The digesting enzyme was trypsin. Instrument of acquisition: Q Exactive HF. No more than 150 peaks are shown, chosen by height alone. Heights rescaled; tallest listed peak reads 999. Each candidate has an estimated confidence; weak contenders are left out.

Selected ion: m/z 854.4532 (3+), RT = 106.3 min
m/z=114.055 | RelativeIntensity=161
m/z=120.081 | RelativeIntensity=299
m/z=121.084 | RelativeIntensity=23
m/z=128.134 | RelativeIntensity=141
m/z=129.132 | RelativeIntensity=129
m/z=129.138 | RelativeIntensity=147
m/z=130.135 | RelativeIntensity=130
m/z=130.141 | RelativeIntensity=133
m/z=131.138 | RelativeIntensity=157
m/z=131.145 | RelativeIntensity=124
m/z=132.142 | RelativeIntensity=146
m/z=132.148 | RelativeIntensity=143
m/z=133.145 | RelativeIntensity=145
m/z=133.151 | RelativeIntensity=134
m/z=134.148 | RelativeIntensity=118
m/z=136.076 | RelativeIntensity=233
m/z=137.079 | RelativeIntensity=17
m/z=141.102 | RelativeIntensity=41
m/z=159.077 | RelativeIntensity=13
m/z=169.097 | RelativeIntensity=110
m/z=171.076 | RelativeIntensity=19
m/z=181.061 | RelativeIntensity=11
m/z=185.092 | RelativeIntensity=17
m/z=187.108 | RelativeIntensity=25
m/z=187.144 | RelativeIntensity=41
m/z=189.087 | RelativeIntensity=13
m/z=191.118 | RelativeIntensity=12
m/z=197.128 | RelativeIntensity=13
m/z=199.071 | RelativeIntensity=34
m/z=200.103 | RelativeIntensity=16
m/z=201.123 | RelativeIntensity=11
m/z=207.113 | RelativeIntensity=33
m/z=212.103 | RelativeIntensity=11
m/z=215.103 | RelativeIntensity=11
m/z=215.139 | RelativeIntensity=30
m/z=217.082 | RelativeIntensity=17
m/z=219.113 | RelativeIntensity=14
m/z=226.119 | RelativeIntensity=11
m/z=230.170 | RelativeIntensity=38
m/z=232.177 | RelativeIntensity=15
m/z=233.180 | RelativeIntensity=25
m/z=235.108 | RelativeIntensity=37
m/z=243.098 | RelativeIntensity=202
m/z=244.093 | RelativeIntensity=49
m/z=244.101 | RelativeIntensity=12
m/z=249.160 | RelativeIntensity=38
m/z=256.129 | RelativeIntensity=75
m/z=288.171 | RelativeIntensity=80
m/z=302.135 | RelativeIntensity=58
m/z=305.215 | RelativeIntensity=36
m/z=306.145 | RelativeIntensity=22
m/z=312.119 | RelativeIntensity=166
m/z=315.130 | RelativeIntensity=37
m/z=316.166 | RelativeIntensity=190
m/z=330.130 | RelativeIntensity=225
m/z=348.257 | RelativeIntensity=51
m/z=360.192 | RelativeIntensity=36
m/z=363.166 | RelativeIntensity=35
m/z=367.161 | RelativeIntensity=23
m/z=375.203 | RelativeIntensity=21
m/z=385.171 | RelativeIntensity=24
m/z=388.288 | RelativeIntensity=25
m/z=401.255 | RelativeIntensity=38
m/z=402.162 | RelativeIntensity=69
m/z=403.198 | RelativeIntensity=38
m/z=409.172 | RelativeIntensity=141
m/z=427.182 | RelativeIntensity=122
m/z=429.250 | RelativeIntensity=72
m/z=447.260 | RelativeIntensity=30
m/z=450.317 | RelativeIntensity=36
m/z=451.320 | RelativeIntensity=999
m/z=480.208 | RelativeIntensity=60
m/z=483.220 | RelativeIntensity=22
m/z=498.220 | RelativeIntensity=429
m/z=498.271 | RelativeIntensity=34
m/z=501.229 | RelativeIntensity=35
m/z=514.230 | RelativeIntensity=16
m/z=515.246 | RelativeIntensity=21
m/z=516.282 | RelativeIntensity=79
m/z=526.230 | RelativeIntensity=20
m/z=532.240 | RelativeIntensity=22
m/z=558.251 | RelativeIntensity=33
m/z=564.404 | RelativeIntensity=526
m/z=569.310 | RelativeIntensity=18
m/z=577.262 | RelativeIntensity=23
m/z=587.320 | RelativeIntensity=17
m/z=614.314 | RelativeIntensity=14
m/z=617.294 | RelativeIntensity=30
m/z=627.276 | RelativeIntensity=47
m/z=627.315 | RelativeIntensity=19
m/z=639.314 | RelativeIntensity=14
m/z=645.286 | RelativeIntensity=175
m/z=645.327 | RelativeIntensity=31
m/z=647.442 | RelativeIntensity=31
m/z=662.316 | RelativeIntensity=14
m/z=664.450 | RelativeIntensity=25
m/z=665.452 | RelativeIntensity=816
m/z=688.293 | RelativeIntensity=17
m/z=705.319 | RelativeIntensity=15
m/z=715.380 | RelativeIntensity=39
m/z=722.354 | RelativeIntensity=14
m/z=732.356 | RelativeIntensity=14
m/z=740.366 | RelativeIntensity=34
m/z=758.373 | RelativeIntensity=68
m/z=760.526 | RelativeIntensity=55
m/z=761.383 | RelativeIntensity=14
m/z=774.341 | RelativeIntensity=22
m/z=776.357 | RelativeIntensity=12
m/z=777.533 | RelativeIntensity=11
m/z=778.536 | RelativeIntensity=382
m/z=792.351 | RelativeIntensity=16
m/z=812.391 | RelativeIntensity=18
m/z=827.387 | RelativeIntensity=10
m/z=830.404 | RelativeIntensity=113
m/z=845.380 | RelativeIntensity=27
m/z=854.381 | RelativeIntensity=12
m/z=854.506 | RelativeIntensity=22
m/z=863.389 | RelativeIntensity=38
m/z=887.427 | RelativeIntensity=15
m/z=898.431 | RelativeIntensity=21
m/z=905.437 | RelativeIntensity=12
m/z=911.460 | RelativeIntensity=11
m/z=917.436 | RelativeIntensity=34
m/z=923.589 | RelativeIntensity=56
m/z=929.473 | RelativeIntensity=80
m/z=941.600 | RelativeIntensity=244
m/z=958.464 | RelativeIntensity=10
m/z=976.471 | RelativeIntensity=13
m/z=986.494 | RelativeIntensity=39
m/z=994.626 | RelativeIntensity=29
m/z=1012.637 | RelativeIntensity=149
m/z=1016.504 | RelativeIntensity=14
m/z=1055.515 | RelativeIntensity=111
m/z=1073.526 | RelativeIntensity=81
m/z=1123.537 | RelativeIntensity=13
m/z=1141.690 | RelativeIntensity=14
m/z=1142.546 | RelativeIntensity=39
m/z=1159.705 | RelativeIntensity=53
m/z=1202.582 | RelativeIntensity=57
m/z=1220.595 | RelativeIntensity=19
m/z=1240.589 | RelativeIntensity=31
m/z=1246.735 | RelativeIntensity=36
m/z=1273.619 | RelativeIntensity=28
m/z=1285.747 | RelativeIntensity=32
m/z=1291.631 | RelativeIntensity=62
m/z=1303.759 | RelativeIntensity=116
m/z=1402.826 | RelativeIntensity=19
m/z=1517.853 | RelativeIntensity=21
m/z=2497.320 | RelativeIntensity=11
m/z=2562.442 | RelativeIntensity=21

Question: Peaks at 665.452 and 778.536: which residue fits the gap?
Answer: A gap of 113.084 fits leucine or isoleucine (L/I), residue mass 113.084.

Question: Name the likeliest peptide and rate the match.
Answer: (ac)-AESPAFLSAQDVGSFAYLTIK(tmtpro), probability 99%

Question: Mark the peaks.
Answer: 451.32: y1, 665.45: y3, 564.40: y2, 498.22: b5, 778.54: y4, 120.08: F immonium, 941.60: y5, 136.08: Y immonium, 330.13: b3, 243.10: b2, 316.17: int. PAF, 645.29: b6, 312.12: b3-H2O, 114.06: b1, 131.14: tag reporter, 1012.64: y6, 129.14: tag reporter, 132.14: tag reporter, 133.15: tag reporter, 132.15: tag reporter, 409.17: b4-H2O, 128.13: tag reporter, 133.15: tag reporter, 130.14: tag reporter, 130.14: tag reporter, 129.13: tag reporter, 131.15: tag reporter, 427.18: b4, 134.15: tag reporter, 1303.76: y9, 169.10: int. PA, 516.28: int. PAFLS, 256.13: int. SPA, 429.25: int. PAFL, 402.16: int. SAQD, 758.37: b7, 480.21: b5-H2O, 302.14: a3, 923.59: y5-H2O, 760.53: y4-H2O, 1159.71: y7, 244.09: int. QD, 627.28: b6-H2O, 187.14: int. LT-CO, 141.10: int. PA-CO, 403.20: int. SPAF, 235.11: int. SF, 315.13: int. AQD, 305.22: intact tag, 1246.74: y8, 363.17: int. GSFA, 199.07: int. ES-H2O, 740.37: b7-H2O, 207.11: int. SF-CO, 1285.75: y9-H2O, 1240.59: b12-H2O, 647.44: y3-H2O, 617.29: a6, 215.14: int. LT, 994.63: y6-H2O, 385.17: int. ESPA, 121.08: F immonium 13C, 306.15: int. SFA, 898.43: b9-H2O, 1517.85: y11, 1402.83: y10, 587.32: int. PAFLSA, 137.08: Y immonium 13C, 217.08: int. ES, 185.09: int. SP, 200.10: int. AQ, 1141.69: y7-H2O, 219.11: int. AF, 197.13: int. LT-H2O, 159.08: int. SA, 189.09: int. ES-CO, 244.10: b2 13C, 191.12: int. AF-CO, 201.12: int. LS, 215.10: a2, 827.39: b8-H2O

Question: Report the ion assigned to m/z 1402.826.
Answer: What appears at m/z 1402.826 is y10, namely the last 10 residues (VGSFAYLTIK), charge 1+.

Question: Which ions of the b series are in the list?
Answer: b1, b2, b3, b4, b5, b6 and b7.